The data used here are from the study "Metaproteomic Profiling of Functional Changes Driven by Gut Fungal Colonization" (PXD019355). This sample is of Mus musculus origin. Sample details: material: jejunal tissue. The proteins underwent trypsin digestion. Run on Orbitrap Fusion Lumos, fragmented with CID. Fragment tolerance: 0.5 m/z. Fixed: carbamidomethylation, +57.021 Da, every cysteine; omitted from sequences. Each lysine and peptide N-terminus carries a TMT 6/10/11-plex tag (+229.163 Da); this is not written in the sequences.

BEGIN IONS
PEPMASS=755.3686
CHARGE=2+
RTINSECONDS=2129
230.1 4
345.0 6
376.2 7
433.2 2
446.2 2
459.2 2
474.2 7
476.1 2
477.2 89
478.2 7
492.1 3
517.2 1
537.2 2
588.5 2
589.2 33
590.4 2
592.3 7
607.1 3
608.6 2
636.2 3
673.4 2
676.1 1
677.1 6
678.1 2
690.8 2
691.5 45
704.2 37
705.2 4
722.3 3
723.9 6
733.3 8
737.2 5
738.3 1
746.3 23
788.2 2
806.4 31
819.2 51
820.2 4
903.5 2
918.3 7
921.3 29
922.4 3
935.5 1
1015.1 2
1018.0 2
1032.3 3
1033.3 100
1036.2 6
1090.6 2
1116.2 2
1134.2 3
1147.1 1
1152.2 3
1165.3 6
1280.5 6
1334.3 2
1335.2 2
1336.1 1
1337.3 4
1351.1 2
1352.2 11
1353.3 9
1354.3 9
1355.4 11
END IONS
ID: DEDDDVDTK, 99%
Formula: C56[13C]8H102N12[15N]2O27
Mass error: -1.4 ppm
Cleavages seen: 8 of 8
Neutral mass: 1508.723 Da
Residues whose order the peaks leave open: none
Fragment ions: 345.0 = b1; 376.2 = y1; 446.2 = a2; 474.2 = b2; 477.2 = y2; 478.2 = y2 isotope; 589.2 = b3; 590.4 = b3 isotope; 592.3 = y3; 691.5 = y4; 704.2 = b4; 705.2 = b4 isotope; 746.3 = p-H2O++; 806.4 = y5; 819.2 = b5; 820.2 = b5 isotope; 903.5 = y6-H2O; 918.3 = b6; 921.3 = y6; 922.4 = y6 isotope; 1033.3 = b7; 1036.2 = y7; 1116.2 = b8-H2O; 1134.2 = b8; 1165.3 = y8